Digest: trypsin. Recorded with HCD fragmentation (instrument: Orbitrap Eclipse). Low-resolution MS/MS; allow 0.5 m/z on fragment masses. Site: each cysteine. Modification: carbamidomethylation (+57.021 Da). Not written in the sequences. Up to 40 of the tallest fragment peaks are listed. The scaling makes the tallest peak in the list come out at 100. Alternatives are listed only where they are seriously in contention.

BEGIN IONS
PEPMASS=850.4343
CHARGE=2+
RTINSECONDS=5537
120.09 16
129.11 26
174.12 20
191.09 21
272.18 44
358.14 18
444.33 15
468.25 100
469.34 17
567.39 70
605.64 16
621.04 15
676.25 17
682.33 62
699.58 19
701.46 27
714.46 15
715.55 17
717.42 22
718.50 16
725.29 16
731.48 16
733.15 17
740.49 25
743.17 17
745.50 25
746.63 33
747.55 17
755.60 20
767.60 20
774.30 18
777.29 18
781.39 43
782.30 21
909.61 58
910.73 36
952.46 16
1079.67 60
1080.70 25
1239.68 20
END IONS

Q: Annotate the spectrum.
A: 272.18 [y2 +PR]; 468.25 [y4 +PV]; 567.39 [y5 +V]; 682.33 [y6 +D]; 781.39 [y7 +V]; 909.61 [y8 +Q]; 1079.67 [y10 +GL]; 1239.68 [y11 +C]; 444.33 [b5-NH3]; 774.30 [b8-NH3]; 191.09 [a2]; 120.09 [immonium F]; 469.34 [y4 isotope]; 782.30 [y7 isotope]; 910.73 [y8 isotope]; 1080.70 [y10 isotope]

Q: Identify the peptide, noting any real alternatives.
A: AFAGNCGLQVDVPVPR
Chance of being right: 99%

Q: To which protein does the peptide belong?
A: Phosphoribosylformylglycinamidine synthase (PFAS, O15067), residues 923 to 938.

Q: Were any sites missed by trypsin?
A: There are none.

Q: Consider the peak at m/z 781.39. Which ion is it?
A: The signal at m/z 781.39 is annotated y7: the last 7 residues (VDVPVPR), charge 1+.

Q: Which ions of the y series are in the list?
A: y2, y4, y5, y6, y7, y8, y10 and y11.